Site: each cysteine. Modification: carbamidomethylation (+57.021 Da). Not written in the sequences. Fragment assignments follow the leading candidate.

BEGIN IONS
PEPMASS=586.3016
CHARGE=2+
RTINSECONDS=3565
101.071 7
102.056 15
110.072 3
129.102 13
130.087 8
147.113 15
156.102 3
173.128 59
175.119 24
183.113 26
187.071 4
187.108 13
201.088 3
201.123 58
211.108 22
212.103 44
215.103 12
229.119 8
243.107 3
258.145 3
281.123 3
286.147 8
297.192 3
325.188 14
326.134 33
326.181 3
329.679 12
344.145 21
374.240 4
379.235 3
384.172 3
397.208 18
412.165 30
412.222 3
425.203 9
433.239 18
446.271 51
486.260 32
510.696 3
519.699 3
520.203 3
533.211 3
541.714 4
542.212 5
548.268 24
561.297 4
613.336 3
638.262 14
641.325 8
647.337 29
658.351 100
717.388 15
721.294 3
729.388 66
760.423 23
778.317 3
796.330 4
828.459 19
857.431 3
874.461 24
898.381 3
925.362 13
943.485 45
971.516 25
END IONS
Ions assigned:
m/z 658.35: y(6)
m/z 729.39: y(7)
m/z 201.12: a(2)
m/z 446.27: y(4)
m/z 943.49: y(9)
m/z 326.13: b(3)-H2O
m/z 175.12: y(1)
m/z 211.11: b(2)-H2O
m/z 344.15: b(3)
m/z 828.46: y(8)
m/z 102.06: a(1)
m/z 187.11: internal-VD-CO
m/z 329.68: y(6)++
m/z 215.10: internal-VD
m/z 425.20: b(4)-H2O
m/z 641.33: y(6)-NH3
m/z 229.12: b(2)
m/z 561.30: y(5)
Peptide matches: {"EVDVAPDGTIR": 0.99}
PTMs: none
Chemical formula: C49H82N14O19
Calculated monoisotopic mass: 1170.5881 Da
Precursor mass error: +0.5 ppm
Intensity explained: 49%
Cleavages seen: 7 of 10
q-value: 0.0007

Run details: Cleaved with trypsin. Spectra were acquired on Q Exactive.